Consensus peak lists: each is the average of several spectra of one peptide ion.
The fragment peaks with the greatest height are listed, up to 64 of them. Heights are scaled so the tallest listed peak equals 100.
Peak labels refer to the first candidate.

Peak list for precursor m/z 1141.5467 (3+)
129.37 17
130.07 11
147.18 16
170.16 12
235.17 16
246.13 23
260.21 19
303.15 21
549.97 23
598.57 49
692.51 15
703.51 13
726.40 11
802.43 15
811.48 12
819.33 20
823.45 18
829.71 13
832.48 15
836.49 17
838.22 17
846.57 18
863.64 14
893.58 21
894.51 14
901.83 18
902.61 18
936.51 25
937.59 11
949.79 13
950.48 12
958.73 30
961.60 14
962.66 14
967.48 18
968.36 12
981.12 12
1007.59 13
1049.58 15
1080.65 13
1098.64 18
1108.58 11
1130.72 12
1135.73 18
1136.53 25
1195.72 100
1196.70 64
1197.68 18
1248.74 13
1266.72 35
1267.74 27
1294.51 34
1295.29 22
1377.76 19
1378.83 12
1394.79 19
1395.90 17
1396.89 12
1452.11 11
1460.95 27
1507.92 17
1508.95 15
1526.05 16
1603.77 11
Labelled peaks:
| m/z | ion |
|---|---|
| 147.18 | y1 |
| 260.21 | y2 |
| 703.51 | y6 |
| 832.48 | y7 |
| 961.60 | y8 |
| 1098.64 | y9 |
| 549.97 | y9++ |
| 1195.72 | y10 |
| 598.57 | y10++ |
| 1266.72 | y11 |
| 1394.79 | y12 |
| 1507.92 | y13 |
| 1294.51 | y22++ |
| 246.13 | b2 |
| 303.15 | b3 |
| 836.49 | b7 |
| 1603.77 | b13 |
| 838.22 | b14++ |
| 958.73 | b16++ |
| 1526.05 | b26++ |
| 1080.65 | y9-H2O |
| 1248.74 | y11-H2O |
| 1377.76 | y12-NH3 |
| 819.33 | b7-NH3 |
| 1135.73 | p-H2O+++ |
| 1196.70 | y10 iso1 |
| 1267.74 | y11 iso1 |
| 1378.83 | y12-NH3 iso1 |
| 1395.90 | y12 iso1 |
| 1508.95 | y13 iso1 |
Putative IDs:
#1 NMGYQNQPEHEQFAQLLQAPHEEAQMIIK (secure)
Mods: none; Calculated mass: 3421.6183 Da; Intensity explained: 58%; Order taken from the database: N1-M2, Y4-Q7, P8-F13, Q15-L16, A24-M26

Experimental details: The sample was taken from Zea mays. Fragmentation was carried out by HCD. Fragment masses are of low resolution, good to about 0.5 m/z.